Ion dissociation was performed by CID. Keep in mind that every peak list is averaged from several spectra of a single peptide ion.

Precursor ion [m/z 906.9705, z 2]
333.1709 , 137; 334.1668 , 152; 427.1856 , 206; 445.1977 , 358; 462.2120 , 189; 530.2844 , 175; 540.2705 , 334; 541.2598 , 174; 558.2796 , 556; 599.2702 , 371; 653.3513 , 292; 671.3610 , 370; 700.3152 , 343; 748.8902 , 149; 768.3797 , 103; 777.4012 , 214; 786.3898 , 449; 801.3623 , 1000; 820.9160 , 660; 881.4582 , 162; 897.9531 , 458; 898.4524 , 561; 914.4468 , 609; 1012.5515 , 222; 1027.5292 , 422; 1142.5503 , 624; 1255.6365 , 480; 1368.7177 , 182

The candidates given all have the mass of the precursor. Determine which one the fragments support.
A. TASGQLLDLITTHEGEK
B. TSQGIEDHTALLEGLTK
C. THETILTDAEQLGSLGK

It is A, TASGQLLDLITTHEGEK. Matched fragment ions of the b and y series: 18 for A, 1 for B and 1 for C.

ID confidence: 99%
Annotation:
333.1709 y3 +GEK
462.2120 y4 +E
599.2702 y5 +H
700.3152 y6 +T
801.3623 y7 +T
914.4468 y8 +I
1027.5292 y9 +L
1142.5503 y10 +D
1255.6365 y11 +L
1368.7177 y12 +L
748.8902 y13^2 +Q
777.4012 y14^2 +G
820.9160 y15^2 +S
445.1977 b5
558.2796 b6 +L
671.3610 b7 +L
786.3898 b8 +D
1012.5515 b10 +LI
427.1856 b5-H2O
540.2705 b6-H2O
653.3513 b7-H2O
768.3797 b8-H2O
881.4582 b9-H2O
530.2844 a6
897.9531 precursor-H2O^2
898.4524 precursor-NH3^2